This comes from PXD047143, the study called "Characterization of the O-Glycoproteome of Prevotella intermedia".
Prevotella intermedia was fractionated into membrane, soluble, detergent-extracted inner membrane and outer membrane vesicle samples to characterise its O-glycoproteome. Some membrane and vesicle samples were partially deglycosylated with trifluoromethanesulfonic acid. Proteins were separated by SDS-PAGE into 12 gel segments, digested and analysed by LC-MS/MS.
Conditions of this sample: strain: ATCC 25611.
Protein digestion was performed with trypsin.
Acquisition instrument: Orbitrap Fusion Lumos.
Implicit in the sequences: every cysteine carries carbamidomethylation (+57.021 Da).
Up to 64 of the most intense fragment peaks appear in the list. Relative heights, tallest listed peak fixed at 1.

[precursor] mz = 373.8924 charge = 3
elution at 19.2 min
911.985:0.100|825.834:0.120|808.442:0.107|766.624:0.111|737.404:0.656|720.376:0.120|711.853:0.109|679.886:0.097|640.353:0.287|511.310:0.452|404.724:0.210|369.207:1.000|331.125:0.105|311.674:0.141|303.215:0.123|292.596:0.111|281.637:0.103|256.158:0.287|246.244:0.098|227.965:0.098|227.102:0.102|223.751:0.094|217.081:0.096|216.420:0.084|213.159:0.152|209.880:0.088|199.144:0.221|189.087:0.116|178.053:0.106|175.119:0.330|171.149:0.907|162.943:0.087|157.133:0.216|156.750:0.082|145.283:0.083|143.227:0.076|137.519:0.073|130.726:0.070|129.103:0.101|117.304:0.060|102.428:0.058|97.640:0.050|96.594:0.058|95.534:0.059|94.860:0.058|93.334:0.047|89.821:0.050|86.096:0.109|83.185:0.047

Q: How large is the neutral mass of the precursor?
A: Applying (m/z − 1.00728) × 3 yields 1118.655 Da.

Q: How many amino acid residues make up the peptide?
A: The peptide is 10 residues long.

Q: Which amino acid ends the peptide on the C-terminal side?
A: The residue is arginine (R).

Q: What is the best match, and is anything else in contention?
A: VVLAPEHAKR - very high, 99%

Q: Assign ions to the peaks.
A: 86.10 [imm. L/I], 171.15 [a2], 175.12 [y1], 199.14 [b2], 213.16 [internal VL], 227.10 [internal PE], 256.16 [y4^2], 303.22 [y2], 311.67 [y5-H2O^2], 369.21 [y6^2], 404.72 [y7^2], 511.31 [y4], 640.35 [y5], 720.38 [y6-NH3], 737.40 [y6], 808.44 [y7]